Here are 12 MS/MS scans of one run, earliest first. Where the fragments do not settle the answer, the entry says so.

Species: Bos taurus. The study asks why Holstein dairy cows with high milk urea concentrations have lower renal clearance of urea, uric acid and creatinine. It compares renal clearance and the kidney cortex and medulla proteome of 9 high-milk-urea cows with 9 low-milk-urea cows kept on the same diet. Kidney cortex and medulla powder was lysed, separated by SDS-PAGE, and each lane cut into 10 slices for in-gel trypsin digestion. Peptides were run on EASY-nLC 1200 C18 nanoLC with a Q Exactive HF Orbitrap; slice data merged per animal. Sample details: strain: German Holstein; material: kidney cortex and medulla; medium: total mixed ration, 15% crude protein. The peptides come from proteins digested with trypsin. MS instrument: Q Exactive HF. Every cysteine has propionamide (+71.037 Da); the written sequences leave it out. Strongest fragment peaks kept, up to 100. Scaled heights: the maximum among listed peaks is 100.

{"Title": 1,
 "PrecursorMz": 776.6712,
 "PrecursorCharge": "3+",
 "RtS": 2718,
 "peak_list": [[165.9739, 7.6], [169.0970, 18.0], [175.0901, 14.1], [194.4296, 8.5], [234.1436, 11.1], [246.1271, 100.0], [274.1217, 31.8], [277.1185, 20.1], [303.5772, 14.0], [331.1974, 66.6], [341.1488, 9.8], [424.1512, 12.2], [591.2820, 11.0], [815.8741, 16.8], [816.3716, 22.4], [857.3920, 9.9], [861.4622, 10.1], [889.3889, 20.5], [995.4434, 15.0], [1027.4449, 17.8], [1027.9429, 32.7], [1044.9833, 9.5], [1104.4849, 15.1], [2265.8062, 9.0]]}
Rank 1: CVFEM[Oxidation]PNENDKLNDMEPSK at M+1
Conf.: highly likely
Alternatives: none close
Bonds covered: 6 of 18; Protein match: Vesicle-associated membrane protein-associated protein A (VAPA, Q0VCY1); Precursor neutral mass: 2326.992 Da (M+1 peak)
Peak identities: y2 = 234.1436 | a2 = 246.1271 | b2 = 274.1217 | int FE = 277.1185 | y3 = 331.1974 | int FEM[Oxidation] = 424.1512 | y5 = 591.2820 | y14^2+ = 815.8741 | y14^2+ 13C = 816.3716 | y15-64^2+ = 857.3920 | y15^2+ = 889.3889 | y17-64^2+ = 995.4434 | y17^2+ = 1027.4449 | y17^2+ 13C = 1027.9429

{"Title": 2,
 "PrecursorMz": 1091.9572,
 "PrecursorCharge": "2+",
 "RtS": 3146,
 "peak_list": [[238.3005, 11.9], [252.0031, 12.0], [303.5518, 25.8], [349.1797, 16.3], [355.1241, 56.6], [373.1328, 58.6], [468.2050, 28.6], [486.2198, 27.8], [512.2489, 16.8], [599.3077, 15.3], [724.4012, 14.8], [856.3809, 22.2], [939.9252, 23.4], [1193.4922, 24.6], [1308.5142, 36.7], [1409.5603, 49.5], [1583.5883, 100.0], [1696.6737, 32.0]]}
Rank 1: EDQLLCTDCYSQEYSSR at M+1
Conf.: almost certain
Alternatives: none close
Bonds covered: 9 of 16; Protein match: Four and a half LIM domains protein 2 (FHL2, Q2KI95); Precursor neutral mass: 2181.900 Da (M+1 peak)
Peak identities: y3 = 349.1797 | b3-18 = 355.1241 | b3 = 373.1328 | b4-18 = 468.2050 | b4 = 486.2198 | y4 = 512.2489 | b5 = 599.3077 | y7 = 856.3809 | y9 = 1193.4922 | y10 = 1308.5142 | y11 = 1409.5603 | y12 = 1583.5883 | y13 = 1696.6737

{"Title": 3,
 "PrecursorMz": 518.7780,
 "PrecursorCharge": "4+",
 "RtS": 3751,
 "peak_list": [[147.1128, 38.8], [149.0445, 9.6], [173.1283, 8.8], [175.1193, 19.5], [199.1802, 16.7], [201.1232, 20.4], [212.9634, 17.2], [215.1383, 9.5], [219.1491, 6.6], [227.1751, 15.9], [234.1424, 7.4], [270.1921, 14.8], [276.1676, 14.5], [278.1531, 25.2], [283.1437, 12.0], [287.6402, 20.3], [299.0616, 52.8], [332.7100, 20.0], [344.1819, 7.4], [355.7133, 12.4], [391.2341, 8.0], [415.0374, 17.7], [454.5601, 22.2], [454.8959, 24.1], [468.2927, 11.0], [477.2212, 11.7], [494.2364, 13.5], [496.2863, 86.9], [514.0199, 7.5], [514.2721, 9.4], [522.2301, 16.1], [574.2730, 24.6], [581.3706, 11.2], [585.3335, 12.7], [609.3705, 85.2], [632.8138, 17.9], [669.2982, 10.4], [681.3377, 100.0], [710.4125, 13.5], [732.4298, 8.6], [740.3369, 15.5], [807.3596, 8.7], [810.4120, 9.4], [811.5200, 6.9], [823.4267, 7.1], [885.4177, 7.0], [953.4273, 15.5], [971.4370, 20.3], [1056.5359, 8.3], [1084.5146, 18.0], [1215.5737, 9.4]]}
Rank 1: RLPELTPAERDDLSSIMK at M+1
Conf.: highly likely
Alternatives: none close
Bonds covered: 8 of 17; Protein match: Galactose-1-phosphate uridylyltransferase (GALT, A0AAF6DM13); Precursor neutral mass: 2071.083 Da (M+1 peak)
Peak identities: y1 = 147.1128 | int LS-28 = 173.1283 | b3-18^2+ = 175.1193 | int LS = 201.1232 | int LT = 215.1383 | b2 = 270.1921 | y2 = 278.1531 | int ELT = 344.1819 | b6^2+ = 355.7133 | y3 = 391.2341 | y12^3+ = 454.5601 | y12^3+ 13C = 454.8959 | a4 = 468.2927 | b4 = 496.2863 | p-18^4+ = 514.0199 | p-17^4+ = 514.2721 | b5 = 609.3705 | y11^2+ = 632.8138 | y12^2+ = 681.3377 | b6 = 710.4125

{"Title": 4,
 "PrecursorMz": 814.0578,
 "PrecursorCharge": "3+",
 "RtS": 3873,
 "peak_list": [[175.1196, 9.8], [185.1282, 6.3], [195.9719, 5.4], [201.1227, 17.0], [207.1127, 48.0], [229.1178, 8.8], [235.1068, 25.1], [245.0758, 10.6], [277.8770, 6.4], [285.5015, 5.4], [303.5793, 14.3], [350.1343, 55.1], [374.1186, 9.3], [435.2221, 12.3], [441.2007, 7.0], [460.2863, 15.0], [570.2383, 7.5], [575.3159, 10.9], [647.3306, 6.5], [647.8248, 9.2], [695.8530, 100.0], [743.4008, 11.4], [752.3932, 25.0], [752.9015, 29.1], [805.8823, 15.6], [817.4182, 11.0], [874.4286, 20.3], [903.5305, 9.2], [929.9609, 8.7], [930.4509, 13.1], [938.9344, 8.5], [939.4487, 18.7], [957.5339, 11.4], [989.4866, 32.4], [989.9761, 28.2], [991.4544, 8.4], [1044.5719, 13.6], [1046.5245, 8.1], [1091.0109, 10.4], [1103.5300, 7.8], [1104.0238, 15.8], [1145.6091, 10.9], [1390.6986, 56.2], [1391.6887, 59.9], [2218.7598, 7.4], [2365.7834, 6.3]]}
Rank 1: YADLTEDQ[Deamidated]LPSCESLKDTIAR
Conf.: highly likely
Alternatives: none close
Precursor mass error: +1.7 ppm; Bonds covered: 11 of 20; Protein match: Phosphoglycerate mutase 1 (PGAM1, Q3SZ62); Precursor neutral mass: 2439.152 Da
Peak identities: y1 = 175.1196 | int IA = 185.1282 | int SL = 201.1227 | a2 = 207.1127 | int DL = 229.1178 | b2 = 235.1068 | int ED = 245.0758 | b3 = 350.1343 | int EDQ[Deamidated] = 374.1186 | y4 = 460.2863 | y5 = 575.3159 | y11^2+ = 647.3306 | y12^2+ = 695.8530 | y13-18^2+ = 743.4008 | y13^2+ = 752.3932 | y13^2+ 13C = 752.9015 | y15^2+ = 874.4286 | y8 = 903.5305 | y16-18^2+ = 929.9609 | y16-17^2+ = 930.4509 | y17^2+ = 989.4866 | y19^2+ = 1103.5300 | y19^2+ 13C = 1104.0238 | y12 = 1390.6986

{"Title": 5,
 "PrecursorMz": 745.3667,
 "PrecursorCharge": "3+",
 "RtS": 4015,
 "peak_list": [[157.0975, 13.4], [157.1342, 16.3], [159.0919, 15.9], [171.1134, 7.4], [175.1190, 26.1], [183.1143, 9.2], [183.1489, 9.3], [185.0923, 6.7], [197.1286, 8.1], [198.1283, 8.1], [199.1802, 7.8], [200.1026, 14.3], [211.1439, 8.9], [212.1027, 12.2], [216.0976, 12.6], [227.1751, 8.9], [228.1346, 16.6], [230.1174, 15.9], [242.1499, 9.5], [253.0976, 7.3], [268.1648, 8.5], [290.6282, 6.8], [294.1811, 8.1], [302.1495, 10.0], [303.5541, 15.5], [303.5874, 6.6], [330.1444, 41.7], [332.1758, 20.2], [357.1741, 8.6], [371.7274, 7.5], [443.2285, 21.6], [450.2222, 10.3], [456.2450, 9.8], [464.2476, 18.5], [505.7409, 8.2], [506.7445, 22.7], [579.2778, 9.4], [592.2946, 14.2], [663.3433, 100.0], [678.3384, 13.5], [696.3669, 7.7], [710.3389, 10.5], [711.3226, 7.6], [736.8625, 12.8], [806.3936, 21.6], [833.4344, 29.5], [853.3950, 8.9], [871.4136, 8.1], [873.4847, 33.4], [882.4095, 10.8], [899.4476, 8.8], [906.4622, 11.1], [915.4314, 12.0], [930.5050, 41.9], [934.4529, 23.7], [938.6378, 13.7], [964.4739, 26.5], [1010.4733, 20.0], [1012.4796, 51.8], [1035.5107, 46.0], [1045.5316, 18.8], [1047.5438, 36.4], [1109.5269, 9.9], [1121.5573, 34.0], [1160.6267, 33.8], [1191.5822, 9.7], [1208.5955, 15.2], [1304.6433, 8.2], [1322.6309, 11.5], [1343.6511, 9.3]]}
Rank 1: GVAQETDGLSQTDGPLPYLDR at M+2
Conf.: highly likely
Alternatives: none close
Bonds covered: 8 of 20; Precursor neutral mass: 2233.078 Da (M+2 peak)
Peak identities: b2 = 157.0975 | y1 = 175.1190 | b3 = 228.1346 | int GPL = 268.1648 | y5^2+ = 332.1758 | y5 = 663.3433 | b9-18 = 853.3950 | b9 = 871.4136 | y7 = 873.4847 | y8 = 930.5050 | y9 = 1045.5316 | y12-18 = 1343.6511

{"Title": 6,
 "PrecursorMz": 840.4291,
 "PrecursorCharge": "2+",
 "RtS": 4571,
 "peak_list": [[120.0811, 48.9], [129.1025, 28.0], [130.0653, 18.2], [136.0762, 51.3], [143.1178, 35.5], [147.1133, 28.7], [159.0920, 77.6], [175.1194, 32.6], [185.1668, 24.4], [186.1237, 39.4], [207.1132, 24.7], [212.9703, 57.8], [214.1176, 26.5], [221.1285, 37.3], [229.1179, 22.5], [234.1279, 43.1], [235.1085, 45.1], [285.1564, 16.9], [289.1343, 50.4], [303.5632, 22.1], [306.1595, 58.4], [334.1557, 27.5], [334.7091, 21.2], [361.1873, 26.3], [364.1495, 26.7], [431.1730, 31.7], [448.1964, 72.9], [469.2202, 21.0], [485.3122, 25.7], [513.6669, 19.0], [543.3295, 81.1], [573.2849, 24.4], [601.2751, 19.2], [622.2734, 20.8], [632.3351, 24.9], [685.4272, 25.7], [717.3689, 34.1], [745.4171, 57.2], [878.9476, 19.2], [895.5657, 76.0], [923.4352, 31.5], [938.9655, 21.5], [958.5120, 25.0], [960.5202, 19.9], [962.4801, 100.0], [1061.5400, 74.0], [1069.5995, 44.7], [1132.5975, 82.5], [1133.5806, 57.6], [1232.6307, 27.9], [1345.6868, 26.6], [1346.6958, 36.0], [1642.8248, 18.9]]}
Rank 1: WFNVAVGSTCPWLK at M+1
Conf.: almost certain
Alternatives: none close
Bonds covered: 8 of 13; Precursor neutral mass: 1678.844 Da (M+1 peak)
Peak identities: immonium F = 120.0811 | y1-18 = 129.1025 | y1 = 147.1133 | immonium W = 159.0920 | int NVA = 285.1564 | a2 = 306.1595 | b2 = 334.1557 | int FNV = 361.1873 | b3-17 = 431.1730 | b3 = 448.1964 | y4 = 543.3295 | b5-17 = 601.2751 | b6 = 717.3689 | b9 = 962.4801 | y9 = 1061.5400 | y10 = 1132.5975 | y12 = 1345.6868 | y12 13C = 1346.6958

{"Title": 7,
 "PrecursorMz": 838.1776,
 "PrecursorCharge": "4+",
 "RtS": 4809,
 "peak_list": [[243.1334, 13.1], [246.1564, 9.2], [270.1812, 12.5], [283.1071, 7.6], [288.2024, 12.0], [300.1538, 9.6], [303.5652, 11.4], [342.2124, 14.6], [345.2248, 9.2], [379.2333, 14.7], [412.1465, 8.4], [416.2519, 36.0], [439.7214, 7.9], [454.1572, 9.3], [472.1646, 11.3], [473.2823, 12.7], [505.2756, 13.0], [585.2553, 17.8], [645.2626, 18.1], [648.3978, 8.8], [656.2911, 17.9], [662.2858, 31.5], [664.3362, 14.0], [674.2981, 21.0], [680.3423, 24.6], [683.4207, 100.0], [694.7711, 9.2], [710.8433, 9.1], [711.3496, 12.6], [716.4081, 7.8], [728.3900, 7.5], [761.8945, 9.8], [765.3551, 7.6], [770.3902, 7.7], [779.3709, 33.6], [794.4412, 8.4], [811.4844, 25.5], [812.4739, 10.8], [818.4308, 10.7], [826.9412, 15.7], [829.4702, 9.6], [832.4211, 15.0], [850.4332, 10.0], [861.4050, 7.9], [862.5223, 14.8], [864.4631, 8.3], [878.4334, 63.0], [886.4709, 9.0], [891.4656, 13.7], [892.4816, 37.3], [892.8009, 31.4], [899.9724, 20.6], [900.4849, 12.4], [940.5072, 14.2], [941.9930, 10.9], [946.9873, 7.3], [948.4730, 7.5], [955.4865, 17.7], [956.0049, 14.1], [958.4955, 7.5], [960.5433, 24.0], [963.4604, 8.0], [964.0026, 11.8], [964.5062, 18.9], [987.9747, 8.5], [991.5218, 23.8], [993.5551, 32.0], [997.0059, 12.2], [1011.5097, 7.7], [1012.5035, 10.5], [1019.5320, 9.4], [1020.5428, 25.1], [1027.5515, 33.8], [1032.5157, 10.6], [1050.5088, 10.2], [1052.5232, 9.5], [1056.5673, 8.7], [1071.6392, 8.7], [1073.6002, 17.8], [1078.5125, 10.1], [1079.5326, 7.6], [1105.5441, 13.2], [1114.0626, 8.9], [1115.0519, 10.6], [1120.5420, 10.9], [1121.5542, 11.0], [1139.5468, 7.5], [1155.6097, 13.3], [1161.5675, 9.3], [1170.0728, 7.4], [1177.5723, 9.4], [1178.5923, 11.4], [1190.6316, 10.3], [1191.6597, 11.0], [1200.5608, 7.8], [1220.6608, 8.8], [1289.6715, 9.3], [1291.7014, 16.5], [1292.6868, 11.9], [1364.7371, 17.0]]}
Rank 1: ESDTGLAPPALWDLAADKQTLQSEQPLQVAR at M+1
Conf.: more likely than not
Alternatives: ESDTGLAPPALWDLAADKQ[Deamidated]TLQSEQPLQVAR - less likely
The 1 Da shift has two readings: isotope or deamidation.
Protein match: 26S proteasome regulatory subunit 7 (PSMC2, Q5E9F9); Precursor neutral mass: 3348.681 Da (M+1 peak)
Peak identities, assuming the first: y2 = 246.1564 | int DLA = 300.1538 | y6^2+ = 342.2124 | y3 = 345.2248 | int LAPP = 379.2333 | b5-18 = 472.1646 | y4 = 473.2823 | y9-18^2+ = 505.2756 | b6-18 = 585.2553 | b7-18 = 656.2911 | b7 = 674.2981 | int PPALWD = 680.3423 | y6 = 683.4207 | y7-17 = 794.4412 | y7 = 811.4844 | y24^3+ = 892.4816 | y8 = 940.5072 | y17^2+ = 941.9930 | y9 = 1027.5515 | b20-17^2+ = 1032.5157 | b11 = 1052.5232 | y10 = 1155.6097 | b22^2+ = 1161.5675 | y23^2+ = 1289.6715 | y25-18^2+ = 1364.7371

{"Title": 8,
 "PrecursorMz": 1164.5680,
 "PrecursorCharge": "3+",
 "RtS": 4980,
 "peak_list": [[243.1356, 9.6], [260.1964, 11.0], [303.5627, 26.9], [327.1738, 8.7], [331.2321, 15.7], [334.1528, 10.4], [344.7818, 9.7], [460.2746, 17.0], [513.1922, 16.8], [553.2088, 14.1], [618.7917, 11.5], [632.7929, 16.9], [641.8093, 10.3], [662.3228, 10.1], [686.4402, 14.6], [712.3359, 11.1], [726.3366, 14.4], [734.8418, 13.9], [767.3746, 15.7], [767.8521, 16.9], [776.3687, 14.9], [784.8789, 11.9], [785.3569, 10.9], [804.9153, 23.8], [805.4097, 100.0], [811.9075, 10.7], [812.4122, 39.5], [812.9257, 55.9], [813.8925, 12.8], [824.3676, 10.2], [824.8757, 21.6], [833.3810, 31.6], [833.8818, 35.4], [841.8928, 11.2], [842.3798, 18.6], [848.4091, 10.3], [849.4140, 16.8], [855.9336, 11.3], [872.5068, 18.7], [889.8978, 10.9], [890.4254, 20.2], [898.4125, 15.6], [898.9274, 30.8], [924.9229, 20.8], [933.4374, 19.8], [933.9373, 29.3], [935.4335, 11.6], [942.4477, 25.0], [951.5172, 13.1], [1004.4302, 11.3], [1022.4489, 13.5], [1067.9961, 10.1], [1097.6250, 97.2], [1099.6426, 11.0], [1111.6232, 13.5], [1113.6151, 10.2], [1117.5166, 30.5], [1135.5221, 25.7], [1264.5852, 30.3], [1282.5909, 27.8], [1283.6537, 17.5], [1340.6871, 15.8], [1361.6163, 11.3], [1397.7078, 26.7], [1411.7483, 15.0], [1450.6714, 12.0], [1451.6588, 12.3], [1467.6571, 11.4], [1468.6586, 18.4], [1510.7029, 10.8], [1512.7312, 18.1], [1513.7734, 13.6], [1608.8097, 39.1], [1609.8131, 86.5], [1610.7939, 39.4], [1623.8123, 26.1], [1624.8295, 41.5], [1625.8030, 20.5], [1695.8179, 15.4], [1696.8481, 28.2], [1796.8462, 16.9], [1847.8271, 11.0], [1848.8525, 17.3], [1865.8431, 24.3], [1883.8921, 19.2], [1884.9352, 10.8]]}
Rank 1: FN[Deamidated]GGGHINHSIFWTNLSPNGGGEPQGELLEAIK
Conf.: highly likely
Alternatives: FNGGGHIN[Deamidated]HSIFWTNLSPNGGGEPQGELLEAIK - less likely
The peaks do not settle the modification site.
Precursor mass error: -2.4 ppm; Bonds covered: 16 of 32; Protein match: Superoxide dismutase [Mn], mitochondrial (SOD2, P41976); Precursor neutral mass: 3490.682 Da
Peak identities, assuming the first: y2 = 260.1964 | y3 = 331.2321 | int FW = 334.1528 | y4 = 460.2746 | b6-18 = 553.2088 | b12-18^2+ = 632.7929 | b12^2+ = 641.8093 | y6 = 686.4402 | b13-17^2+ = 726.3366 | b13^2+ = 734.8418 | b14-18^2+ = 776.3687 | b14^2+ = 785.3569 | y16^2+ = 804.9153 | b15-18^2+ = 833.3810 | b15-17^2+ = 833.8818 | b15^2+ = 842.3798 | y8 = 872.5068 | b16-17^2+ = 890.4254 | b16^2+ = 898.9274 | b17-18^2+ = 933.4374 | b17-17^2+ = 933.9373 | b17^2+ = 942.4477 | b10-18 = 1004.4302 | b10 = 1022.4489 | b20-17^2+ = 1067.9961 | y10 = 1097.6250 | b11-18 = 1117.5166 | b11 = 1135.5221 | b12-18 = 1264.5852 | b12 = 1282.5909 | y13 = 1340.6871 | y14 = 1397.7078 | b13-18 = 1450.6714 | b13-17 = 1451.6588 | b13 = 1468.6586 | y16 = 1608.8097 | b16 = 1796.8462 | b17-18 = 1865.8431 | b17 = 1883.8921

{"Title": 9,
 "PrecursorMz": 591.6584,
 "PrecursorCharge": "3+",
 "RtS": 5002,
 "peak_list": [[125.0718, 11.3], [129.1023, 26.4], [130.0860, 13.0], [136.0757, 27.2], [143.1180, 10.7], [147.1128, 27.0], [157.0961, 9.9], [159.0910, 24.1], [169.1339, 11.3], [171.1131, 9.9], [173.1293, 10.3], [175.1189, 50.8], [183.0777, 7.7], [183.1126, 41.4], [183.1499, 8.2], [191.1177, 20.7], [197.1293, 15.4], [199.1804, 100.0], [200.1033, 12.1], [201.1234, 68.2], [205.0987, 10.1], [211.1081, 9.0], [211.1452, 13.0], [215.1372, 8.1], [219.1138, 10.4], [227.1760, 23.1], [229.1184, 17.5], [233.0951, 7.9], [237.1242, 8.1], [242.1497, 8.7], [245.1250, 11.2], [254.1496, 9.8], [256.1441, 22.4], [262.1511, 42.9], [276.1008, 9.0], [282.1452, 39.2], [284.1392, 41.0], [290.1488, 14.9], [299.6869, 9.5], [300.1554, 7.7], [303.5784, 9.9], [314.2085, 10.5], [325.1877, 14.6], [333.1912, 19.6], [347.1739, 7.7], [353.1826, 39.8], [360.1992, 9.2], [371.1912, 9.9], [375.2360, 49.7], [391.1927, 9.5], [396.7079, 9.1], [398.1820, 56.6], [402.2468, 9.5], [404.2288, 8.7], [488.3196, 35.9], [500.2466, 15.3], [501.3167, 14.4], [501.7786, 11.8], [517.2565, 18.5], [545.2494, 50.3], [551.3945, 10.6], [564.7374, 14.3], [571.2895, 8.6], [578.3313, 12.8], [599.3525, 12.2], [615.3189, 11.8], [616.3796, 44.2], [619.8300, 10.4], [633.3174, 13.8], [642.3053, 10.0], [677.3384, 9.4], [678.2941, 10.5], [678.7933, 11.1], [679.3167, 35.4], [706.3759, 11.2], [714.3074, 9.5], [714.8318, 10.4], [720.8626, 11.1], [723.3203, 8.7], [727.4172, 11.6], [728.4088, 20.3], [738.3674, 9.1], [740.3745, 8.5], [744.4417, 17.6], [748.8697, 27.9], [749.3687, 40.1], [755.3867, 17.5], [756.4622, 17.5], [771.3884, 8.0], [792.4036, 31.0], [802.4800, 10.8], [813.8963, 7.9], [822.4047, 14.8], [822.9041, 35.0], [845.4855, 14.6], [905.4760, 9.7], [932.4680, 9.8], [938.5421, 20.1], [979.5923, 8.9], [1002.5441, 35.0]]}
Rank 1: IIPWNFPLLM[Oxidation]QAWK
Conf.: highly likely
Alternatives: none close
Precursor mass error: +2.8 ppm; Bonds covered: 8 of 13; Protein match: Aldehyde dehydrogenase, mitochondrial (ALDH2, P20000); Precursor neutral mass: 1771.953 Da
Peak identities: y1-18 = 129.1023 | y1-17 = 130.0860 | y1 = 147.1128 | immonium W = 159.0910 | a2 = 199.1804 | b2 = 227.1760 | y2 = 333.1912 | y6^2+ = 396.7079 | y3 = 404.2288 | y8^2+ = 501.7786 | y5 = 679.3167 | y6-64 = 728.4088 | y6 = 792.4036 | y7 = 905.4760 | y8-64 = 938.5421 | y8 = 1002.5441

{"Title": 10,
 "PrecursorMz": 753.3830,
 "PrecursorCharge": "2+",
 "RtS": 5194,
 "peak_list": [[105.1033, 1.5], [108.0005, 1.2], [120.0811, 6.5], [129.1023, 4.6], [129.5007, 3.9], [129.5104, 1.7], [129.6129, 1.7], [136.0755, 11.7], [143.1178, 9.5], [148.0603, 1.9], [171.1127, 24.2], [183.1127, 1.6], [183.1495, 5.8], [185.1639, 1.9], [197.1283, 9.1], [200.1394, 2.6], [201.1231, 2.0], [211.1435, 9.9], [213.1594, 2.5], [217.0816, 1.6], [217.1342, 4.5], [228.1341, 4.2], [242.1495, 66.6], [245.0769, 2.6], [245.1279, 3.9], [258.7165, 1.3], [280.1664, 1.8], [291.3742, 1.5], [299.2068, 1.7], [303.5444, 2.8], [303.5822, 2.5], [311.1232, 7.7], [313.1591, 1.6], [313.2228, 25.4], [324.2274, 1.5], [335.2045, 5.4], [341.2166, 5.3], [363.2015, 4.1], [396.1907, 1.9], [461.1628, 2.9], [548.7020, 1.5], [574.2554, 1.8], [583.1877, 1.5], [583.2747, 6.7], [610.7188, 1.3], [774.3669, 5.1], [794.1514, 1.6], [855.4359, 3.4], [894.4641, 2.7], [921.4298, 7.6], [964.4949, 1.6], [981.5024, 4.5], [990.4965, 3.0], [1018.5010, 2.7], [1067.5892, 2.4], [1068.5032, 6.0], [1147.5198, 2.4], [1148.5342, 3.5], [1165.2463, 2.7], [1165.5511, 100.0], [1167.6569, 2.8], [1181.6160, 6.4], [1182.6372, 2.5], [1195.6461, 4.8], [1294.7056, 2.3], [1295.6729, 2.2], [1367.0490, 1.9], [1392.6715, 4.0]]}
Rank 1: not identified
Precursor neutral mass: 1504.751 Da

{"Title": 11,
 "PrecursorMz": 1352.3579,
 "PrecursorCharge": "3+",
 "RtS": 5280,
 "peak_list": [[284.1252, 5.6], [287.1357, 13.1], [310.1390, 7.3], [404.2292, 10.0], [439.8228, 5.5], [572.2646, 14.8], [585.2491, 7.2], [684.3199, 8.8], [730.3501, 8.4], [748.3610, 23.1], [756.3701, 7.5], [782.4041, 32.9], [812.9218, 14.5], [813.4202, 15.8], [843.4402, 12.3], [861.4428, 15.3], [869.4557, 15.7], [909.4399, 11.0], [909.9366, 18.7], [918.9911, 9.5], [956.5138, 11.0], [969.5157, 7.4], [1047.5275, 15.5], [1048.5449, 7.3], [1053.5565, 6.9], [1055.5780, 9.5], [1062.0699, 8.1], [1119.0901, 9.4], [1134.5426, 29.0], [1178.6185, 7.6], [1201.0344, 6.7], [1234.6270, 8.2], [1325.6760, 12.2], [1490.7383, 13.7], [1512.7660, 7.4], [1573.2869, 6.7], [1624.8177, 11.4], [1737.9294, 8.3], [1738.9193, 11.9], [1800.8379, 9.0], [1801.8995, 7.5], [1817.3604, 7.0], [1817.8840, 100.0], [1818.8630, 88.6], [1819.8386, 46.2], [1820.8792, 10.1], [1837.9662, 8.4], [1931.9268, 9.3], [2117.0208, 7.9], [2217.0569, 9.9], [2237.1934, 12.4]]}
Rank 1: AKGGEEPLPEGLFWLLVTGQIPTEEQVSWLSQEWAK at M+2
Conf.: about even
Alternatives: AKGGEEPLPEGLFWLLVTGQ[Deamidated]IPTEEQVSWLSQEWAK at M+1 - about even; AKGGEEPLPEGLFWLLVTGQIPTEEQ[Deamidated]VSWLSQEWAK at M+1 - less likely
The 1 Da shift has two readings: isotope or deamidation.
Precursor neutral mass: 4054.052 Da (M+2 peak)
Peak identities, assuming the first: int PEG = 284.1252 | int TGQ = 287.1357 | y3 = 404.2292 | b6 = 572.2646 | int PTEEQ = 585.2491 | int PTEEQV = 684.3199 | y6-18 = 730.3501 | y6 = 748.3610 | b14^2+ = 756.3701 | b8 = 782.4041 | b15^2+ = 812.9218 | b15^2+ 13C = 813.4202 | y7-18 = 843.4402 | y7 = 861.4428 | b16^2+ = 869.4557 | y15^2+ = 909.4399 | y15^2+ 13C = 909.9366 | b17^2+ = 918.9911 | b18^2+ = 969.5157 | y8 = 1047.5275 | b20-17^2+ = 1053.5565 | b20^2+ = 1062.0699 | y9 = 1134.5426 | b12 = 1178.6185 | b13 = 1325.6760 | y12 = 1490.7383 | b15 = 1624.8177 | b16 = 1737.9294 | b16 13C = 1738.9193 | y15-17 = 1800.8379 | y15 = 1817.8840 | y19 = 2217.0569

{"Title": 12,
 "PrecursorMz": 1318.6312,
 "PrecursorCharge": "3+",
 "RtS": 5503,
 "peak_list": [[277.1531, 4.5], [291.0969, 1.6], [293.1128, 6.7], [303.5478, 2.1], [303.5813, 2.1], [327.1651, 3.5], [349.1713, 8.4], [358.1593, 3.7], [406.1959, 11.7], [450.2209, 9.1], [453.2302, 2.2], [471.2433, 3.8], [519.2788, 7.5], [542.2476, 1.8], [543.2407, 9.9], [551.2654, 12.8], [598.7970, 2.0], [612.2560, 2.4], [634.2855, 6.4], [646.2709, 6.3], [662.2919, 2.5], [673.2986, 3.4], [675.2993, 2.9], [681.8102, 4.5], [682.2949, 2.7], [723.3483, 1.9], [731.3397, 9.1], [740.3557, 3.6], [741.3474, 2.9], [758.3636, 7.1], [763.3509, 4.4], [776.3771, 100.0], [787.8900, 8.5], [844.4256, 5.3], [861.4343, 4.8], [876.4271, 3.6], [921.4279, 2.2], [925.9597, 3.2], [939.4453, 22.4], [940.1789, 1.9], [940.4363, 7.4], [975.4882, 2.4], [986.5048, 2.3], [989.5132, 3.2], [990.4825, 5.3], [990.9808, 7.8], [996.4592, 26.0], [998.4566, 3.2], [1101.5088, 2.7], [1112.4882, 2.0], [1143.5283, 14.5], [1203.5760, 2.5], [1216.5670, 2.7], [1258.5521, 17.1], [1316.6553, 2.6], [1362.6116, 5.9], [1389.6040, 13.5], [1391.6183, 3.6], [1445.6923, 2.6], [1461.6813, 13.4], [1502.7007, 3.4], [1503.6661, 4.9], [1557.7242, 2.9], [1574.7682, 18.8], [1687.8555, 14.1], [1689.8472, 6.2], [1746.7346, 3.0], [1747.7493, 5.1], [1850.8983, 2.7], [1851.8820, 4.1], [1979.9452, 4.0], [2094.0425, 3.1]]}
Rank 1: ELEEESIRDNFVIIYELLDELMDFGYPQTTDSK at M+2
Conf.: almost certain
Alternatives: none close
Bonds covered: 18 of 32; Protein match: AP-1 complex subunit mu-1 (AP1M1, Q2KJ81); Precursor neutral mass: 3952.872 Da (M+2 peak)
Peak identities: int IY = 277.1531 | int YE = 293.1128 | int PQT = 327.1651 | y3 = 349.1713 | int LDE = 358.1593 | int IYE = 406.1959 | y4 = 450.2209 | int ELLD = 471.2433 | int IIYE = 519.2788 | b9-18^2+ = 542.2476 | int PQTTD = 543.2407 | y5 = 551.2654 | b5-18 = 612.2560 | y6-17 = 662.2919 | b11-17^2+ = 673.2986 | b11^2+ = 681.8102 | b12^2+ = 731.3397 | y7-18 = 758.3636 | y7 = 776.3771 | b13^2+ = 787.8900 | b14^2+ = 844.4256 | y8-18 = 921.4279 | b15^2+ = 925.9597 | y8 = 939.4453 | b16^2+ = 990.4825 | b16^2+ 13C = 990.9808 | y9 = 996.4592 | b9 = 1101.5088 | y10 = 1143.5283 | y11 = 1258.5521 | b11 = 1362.6116 | y12 = 1389.6040 | b12 = 1461.6813 | y13 = 1502.7007 | b13-17 = 1557.7242 | b13 = 1574.7682 | b14 = 1687.8555 | y15 = 1746.7346 | y15 13C = 1747.7493 | b15 = 1850.8983 | b16 = 1979.9452